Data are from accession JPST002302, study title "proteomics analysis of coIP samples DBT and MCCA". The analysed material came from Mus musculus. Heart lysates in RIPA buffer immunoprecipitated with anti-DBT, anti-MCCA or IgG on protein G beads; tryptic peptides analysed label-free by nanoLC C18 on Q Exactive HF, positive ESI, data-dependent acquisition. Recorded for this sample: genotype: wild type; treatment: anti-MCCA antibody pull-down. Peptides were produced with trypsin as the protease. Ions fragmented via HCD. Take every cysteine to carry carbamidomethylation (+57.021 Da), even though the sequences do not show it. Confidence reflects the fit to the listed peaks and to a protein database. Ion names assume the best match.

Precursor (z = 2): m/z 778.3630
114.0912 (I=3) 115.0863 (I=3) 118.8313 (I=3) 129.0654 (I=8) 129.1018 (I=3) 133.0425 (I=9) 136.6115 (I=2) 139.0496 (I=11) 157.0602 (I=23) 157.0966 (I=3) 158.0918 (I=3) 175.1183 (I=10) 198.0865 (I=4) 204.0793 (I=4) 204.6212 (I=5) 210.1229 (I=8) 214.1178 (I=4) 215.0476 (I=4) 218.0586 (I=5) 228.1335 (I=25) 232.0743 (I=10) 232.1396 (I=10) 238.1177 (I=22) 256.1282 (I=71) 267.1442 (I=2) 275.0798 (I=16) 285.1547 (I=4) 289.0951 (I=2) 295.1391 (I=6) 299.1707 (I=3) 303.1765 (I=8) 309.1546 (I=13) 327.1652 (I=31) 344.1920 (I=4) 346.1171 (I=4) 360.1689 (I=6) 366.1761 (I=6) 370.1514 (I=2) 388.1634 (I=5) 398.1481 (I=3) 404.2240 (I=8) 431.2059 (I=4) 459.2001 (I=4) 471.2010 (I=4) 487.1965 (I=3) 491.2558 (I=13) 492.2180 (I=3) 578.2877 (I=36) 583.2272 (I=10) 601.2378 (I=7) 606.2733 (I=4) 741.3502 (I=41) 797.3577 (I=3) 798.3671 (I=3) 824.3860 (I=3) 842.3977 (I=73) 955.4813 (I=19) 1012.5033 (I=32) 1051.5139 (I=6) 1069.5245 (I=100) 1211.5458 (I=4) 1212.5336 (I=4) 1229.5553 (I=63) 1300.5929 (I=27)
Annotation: 175.12 [y1] | 232.14 [y2] | 303.18 [y3] | 404.22 [y4] | 491.26 [y5] | 578.29 [y6] | 741.35 [y7] | 842.40 [y8] | 955.48 [y9] | 1012.50 [y10] | 1069.52 [y11] | 1229.56 [y12] | 1300.59 [y13] | 157.06 [b2] | 256.13 [b3] | 327.17 [b4] | 487.20 [b5] | 601.24 [b7] | 158.09 [y1-NH3] | 824.39 [y8-H2O] | 1051.51 [y11-H2O] | 1211.55 [y12-H2O] | 1212.53 [y12-NH3] | 606.27 [y12-H2O++] | 139.05 [b2-H2O] | 238.12 [b3-H2O] | 309.15 [b4-H2O] | 583.23 [b7-H2O] | 797.36 [b9-H2O] | 129.07 [a2] | 228.13 [a3] | 299.17 [a4] | 459.20 [a5] | 129.10 [internal GV-CO] | 157.10 [internal GV] | 204.08 [internal AC-CO] | 218.06 [internal CG] | 232.07 [internal AC] | 275.08 [internal CGG] | 289.10 [internal ACG] | 346.12 [internal ACGG] | 388.16 [internal GVAC] | 133.04 [imm(C(cam))] | 798.37 [b9-H2O M+1]
Match: (+42.01)-GGVACGGLTYSSTAGR
Certainty: 80%
Other contenders: none found